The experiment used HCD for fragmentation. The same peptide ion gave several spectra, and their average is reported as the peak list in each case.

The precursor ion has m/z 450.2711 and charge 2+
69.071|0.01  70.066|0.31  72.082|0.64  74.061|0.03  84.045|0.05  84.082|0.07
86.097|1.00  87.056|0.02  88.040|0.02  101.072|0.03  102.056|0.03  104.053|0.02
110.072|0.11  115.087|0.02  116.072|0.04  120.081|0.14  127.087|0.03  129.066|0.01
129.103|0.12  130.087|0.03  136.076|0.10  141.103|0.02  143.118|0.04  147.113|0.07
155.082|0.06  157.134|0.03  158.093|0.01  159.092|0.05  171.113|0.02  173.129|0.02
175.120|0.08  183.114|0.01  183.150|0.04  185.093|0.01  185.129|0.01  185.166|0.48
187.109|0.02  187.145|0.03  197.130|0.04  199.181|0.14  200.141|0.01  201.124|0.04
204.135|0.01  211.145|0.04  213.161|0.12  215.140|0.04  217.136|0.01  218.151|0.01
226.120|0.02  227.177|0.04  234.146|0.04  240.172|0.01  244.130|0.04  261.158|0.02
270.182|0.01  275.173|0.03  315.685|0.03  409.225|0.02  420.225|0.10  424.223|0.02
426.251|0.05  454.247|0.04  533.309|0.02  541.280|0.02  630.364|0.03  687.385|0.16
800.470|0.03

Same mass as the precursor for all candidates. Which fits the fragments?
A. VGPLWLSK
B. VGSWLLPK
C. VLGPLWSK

Option C. Matches among the b and y ions: 4 for A, 3 for B and 10 for C.

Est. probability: 99%
Marked peaks: 70.066 -> P immonium; 72.082 -> V immonium; 84.082 -> K-NH3 immonium; 86.097 -> L/I immonium; 127.087 -> int GP-CO; 129.103 -> y1-H2O; 130.087 -> y1-NH3; 143.118 -> int LG-CO; 147.113 -> y1; 155.082 -> int GP; 159.092 -> W immonium; 171.113 -> int LG; 183.150 -> int PL-CO; 185.166 -> a2; 211.145 -> int PL; 213.161 -> b2; 234.146 -> y2; 270.182 -> b3; 315.685 -> y5²⁺; 420.225 -> y3; 454.247 -> int GPLW; 533.309 -> y4; 630.364 -> y5; 687.385 -> y6; 800.470 -> y7